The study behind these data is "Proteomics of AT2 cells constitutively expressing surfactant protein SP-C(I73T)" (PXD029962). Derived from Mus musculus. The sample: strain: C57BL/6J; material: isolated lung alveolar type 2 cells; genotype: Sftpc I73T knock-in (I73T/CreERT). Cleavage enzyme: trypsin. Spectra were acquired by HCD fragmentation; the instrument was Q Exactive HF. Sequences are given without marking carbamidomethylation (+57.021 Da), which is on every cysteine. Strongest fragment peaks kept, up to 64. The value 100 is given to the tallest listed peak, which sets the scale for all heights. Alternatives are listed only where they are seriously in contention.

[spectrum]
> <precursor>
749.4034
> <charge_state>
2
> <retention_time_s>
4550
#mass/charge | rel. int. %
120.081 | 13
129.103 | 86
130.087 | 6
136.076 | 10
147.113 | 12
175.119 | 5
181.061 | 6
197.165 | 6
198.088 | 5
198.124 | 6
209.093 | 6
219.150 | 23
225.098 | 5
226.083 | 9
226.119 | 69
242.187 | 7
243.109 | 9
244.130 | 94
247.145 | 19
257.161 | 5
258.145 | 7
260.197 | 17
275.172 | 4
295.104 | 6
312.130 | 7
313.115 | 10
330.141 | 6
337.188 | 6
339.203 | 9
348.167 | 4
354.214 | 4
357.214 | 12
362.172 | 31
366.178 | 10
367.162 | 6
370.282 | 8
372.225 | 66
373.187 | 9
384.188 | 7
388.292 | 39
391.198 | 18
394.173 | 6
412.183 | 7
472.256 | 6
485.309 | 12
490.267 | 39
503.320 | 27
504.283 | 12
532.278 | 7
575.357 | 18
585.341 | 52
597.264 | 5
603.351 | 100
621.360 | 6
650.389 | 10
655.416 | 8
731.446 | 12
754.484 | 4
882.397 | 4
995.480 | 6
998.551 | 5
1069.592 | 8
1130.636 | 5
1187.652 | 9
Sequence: QNSVADEVGLLPQK [0.99]
Modifications: none; Molecular formula: C64H108N18O23; Monoisotopic mass: 1496.7835 Da; Error: +5.9 ppm; Explained intensity: 28%; Bond coverage: 10 of 13
Explained peaks:
m/z 129.103: y_1-H2O
m/z 130.087: y_1-NH3
m/z 147.113: y_1
m/z 225.098: b_2-H2O
m/z 226.083: b_2-NH3
m/z 243.109: b_2
m/z 257.161: y_2-H2O
m/z 258.145: y_2-NH3
m/z 275.172: y_2
m/z 312.130: b_3-H2O
m/z 313.115: b_3-NH3
m/z 330.141: b_3
m/z 354.214: y_3-H2O
m/z 372.225: y_3
m/z 412.183: b_4-NH3
m/z 485.309: y_4
m/z 597.264: b_6-H2O
m/z 655.416: y_6
m/z 754.484: y_7
m/z 882.397: b_9-H2O
m/z 995.480: b_10-H2O
m/z 998.551: y_9
m/z 1069.592: y_10